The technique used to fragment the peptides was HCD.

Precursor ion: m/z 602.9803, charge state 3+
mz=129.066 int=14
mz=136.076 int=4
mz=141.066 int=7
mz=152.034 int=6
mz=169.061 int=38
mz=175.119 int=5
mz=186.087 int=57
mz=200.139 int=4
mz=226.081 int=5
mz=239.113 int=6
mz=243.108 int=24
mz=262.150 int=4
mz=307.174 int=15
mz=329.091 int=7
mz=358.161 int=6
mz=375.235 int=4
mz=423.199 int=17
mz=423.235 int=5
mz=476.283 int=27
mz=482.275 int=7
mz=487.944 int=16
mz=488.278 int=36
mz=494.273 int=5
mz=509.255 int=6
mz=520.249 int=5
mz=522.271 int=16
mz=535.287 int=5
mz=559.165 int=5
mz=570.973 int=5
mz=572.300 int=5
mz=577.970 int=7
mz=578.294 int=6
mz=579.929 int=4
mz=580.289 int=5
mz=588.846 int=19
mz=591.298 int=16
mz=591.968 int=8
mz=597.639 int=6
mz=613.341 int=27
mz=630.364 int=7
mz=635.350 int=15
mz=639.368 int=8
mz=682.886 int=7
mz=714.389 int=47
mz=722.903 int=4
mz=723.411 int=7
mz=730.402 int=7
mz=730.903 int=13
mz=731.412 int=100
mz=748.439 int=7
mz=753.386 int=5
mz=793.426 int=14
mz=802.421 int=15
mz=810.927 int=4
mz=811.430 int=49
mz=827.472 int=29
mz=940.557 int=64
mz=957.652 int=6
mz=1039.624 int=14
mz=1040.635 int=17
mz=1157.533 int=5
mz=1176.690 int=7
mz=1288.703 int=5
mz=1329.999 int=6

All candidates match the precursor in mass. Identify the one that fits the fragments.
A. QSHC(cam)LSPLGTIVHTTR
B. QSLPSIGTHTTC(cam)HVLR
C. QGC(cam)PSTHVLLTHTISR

C
Count of matched b and y ions: 4 for A, 2 for B and 17 for C.

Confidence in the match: strong, 95%
Annotated peaks:
ion	m/z
y_13++	731.412
y_8	940.557
b_2	186.087
y_14++	811.430
y_6	714.389
b_2-NH3	169.061
y_7	827.472
y_5	613.341
y_4	476.283
y_10++	588.846
y_9 M+1	1040.635
internal PSTH	423.199
internal PSTHV	522.271
y_13+++	487.944
y_14-H2O++	802.421
internal PSTHVL	635.350
y_5++	307.174
y_9	1039.624
y_11++	639.368
y_11-H2O++	630.364
b_3-NH3	329.091
y_12++	682.886
y_13-NH3++ M+1	723.411
y_10	1176.690
internal TH	239.113
y_1	175.119
y_2	262.150
y_3	375.235
y_13-NH3++	722.903